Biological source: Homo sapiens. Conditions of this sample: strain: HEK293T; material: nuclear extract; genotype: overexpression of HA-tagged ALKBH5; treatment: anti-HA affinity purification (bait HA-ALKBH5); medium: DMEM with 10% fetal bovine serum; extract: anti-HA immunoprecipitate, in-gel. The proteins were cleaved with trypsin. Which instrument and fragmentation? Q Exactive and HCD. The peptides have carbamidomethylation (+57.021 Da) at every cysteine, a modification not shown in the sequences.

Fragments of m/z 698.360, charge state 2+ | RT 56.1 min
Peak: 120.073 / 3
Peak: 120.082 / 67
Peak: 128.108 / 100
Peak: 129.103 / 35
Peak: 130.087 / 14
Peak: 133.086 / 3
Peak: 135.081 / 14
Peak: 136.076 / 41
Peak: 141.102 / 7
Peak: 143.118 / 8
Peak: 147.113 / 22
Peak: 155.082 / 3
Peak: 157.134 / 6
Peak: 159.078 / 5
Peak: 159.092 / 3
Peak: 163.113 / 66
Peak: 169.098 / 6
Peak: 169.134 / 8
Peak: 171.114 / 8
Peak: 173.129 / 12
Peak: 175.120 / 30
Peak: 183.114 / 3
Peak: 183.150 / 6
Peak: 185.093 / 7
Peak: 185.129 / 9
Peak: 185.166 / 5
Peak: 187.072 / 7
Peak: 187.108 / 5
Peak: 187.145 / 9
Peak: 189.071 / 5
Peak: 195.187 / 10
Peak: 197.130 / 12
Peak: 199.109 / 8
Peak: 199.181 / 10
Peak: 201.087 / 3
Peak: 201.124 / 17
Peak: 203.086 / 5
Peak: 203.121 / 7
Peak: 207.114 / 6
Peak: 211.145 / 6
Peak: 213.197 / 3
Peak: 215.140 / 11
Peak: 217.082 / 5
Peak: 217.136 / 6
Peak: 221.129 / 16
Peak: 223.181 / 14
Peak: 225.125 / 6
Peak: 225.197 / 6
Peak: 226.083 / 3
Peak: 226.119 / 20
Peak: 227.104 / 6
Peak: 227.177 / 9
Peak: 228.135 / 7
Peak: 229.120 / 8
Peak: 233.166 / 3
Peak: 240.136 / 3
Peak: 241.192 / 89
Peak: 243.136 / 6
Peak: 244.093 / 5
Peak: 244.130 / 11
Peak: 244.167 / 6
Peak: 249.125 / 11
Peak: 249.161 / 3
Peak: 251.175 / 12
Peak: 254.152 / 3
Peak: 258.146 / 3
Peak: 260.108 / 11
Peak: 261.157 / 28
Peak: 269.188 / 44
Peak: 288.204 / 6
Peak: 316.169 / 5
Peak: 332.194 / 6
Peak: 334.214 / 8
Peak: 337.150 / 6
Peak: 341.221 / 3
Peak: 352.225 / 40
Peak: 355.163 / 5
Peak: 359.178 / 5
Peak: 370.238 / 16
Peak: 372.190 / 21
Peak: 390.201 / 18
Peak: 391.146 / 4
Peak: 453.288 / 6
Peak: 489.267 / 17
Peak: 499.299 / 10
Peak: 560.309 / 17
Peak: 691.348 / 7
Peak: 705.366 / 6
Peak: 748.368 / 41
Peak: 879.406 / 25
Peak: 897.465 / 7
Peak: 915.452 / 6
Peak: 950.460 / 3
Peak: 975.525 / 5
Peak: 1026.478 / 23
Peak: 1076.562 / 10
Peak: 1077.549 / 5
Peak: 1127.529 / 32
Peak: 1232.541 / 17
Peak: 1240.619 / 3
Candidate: (+42.01)-LLTFMGMAVENK [very likely, 90%]
Modifications: acetylation on the N-terminus | Calculated monoisotopic mass: 1394.6938 Da | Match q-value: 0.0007 | Protein: Eukaryotic translation initiation factor 3 subunit M (EIF3M, Q7L2H7) | Taxon: Homo sapiens | Neutral mass: 1394.705 Da | Order not shown by the fragments: none
Labelled peaks: 120.082 imm(F); 128.108 a1; 129.103 y1-H2O; 130.087 y1-NH3; 143.118 internal AV-CO; 147.113 y1; 171.114 internal AV; 187.145 internal LT-CO; 189.071 internal MG; 197.130 internal LT-H2O; 201.124 internal VE-CO; 203.086 internal MA; 215.140 internal LT; 221.129 internal TF-CO; 226.083 internal EN-H2O; 229.120 internal VE; 241.192 a2; 244.093 internal EN; 244.130 y2-NH3; 249.125 internal TF; 251.175 b2-H2O; 260.108 internal GMA; 261.157 y2; 269.188 b2; 352.225 b3-H2O; 359.178 internal GMAV; 370.238 b3; 372.190 y3-H2O; 390.201 y3; 391.146 internal MGMA; 489.267 y4; 499.299 b4-H2O; 560.309 y5; 691.348 y6; 705.366 b6; 748.368 y7; 879.406 y8; 1026.478 y9; 1127.529 y10; 1240.619 y11